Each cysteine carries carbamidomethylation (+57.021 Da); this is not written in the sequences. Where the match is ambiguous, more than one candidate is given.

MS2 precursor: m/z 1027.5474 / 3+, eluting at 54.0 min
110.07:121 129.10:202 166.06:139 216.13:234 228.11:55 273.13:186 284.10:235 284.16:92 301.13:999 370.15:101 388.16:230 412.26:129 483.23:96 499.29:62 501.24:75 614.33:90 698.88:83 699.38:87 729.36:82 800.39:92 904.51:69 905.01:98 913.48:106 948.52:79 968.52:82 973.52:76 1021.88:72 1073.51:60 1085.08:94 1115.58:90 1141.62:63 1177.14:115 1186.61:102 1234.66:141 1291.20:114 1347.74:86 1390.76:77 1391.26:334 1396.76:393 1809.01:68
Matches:
  YHSLLDALCISPVSKPLAFSYLQSSRK - 0.99
PTMs: only the fixed ones | Precursor error: +1.3 ppm | Cleavages seen: 12 of 26 | Organism: Homo sapiens | Precursor neutral mass: 3079.620 Da
Assignments: 110.07 immonium H, 129.10 y1-H2O, 216.13 SK internal, 273.13 a2, 284.16 SPV internal, 301.13 b2, 370.15 b3-H2O, 388.16 b3, 412.26 PVSK internal, 483.23 b4-H2O, 501.24 b4, 614.33 b5, 698.88 y12^2+, 699.38 y12^2+ 13C, 729.36 b6, 800.39 b7, 904.51 y16^2+, 905.01 y16^2+ 13C, 913.48 b8, 968.52 y8, 1021.88 parent-NH3^3+, 1073.51 b9, 1115.58 y9, 1390.76 y25^2+, 1396.76 y12

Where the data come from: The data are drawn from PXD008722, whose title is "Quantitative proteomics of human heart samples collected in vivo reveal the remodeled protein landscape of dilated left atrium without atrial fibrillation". This one is from Homo sapiens. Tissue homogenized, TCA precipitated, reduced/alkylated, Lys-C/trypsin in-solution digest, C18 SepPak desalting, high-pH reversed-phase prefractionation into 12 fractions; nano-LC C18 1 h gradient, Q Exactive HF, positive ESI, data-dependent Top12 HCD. Protein digestion was performed with trypsin. The technique used to fragment the peptides was HCD.